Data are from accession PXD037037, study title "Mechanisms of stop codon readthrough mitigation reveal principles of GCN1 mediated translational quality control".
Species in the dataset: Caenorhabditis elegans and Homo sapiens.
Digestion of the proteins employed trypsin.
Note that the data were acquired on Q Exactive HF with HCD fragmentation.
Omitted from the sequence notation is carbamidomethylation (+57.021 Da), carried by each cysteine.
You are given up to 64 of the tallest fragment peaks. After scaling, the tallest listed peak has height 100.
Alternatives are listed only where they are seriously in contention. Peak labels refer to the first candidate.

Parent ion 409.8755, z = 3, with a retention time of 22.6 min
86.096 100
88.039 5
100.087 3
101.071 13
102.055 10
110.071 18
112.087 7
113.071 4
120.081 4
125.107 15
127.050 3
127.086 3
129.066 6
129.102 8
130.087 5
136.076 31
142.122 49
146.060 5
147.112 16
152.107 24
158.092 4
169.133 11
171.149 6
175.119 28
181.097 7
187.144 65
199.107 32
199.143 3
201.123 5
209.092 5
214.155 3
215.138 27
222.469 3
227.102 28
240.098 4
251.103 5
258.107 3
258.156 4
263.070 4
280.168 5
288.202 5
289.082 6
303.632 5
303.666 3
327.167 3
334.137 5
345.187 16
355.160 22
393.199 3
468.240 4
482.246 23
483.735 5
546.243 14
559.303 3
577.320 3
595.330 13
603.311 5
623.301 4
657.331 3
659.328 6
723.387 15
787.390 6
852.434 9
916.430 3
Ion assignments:
- y1+, 175.119
- y4+, 546.243
- y5+, 659.328
- y6+, 787.390
- y7+, 916.430
- b2+, 215.138
- y1-NH3+, 158.092
- y2-CH4SO+, 258.156
- y3-CH4SO+, 345.187
- y4-CH4SO+, 482.246
- y5-CH4SO+, 595.330
- y6-CH4SO+, 723.387
- y7-CH4SO+, 852.434
- a2+, 187.144
- int(PEQ), 355.160
- int(PEQL), 468.240
- imm L/I, 86.096
- imm Q, 101.071
- imm E, 102.055
- imm H, 110.071
- imm R-NH3, 112.087
Peptide call: LTPEQLHSM[Oxidation]R
Posterior probability: 0.99
Other contenders: none in contention
PTMs: oxidation on M9; Theoretical neutral mass: 1226.6078 Da; Precursor error: -2.5 ppm; Share of listed intensity explained: 53%; Bonds covered: 6 of 9; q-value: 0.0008; Protein match: Cytochrome c oxidase assembly factor 3 homolog, mitochondrial (COA3, Q9Y2R0); Position in protein: 30-39; Species: Homo sapiens; Measured neutral mass: 1226.605 Da; Residues the ladder does not order: L1-T2, H7-M9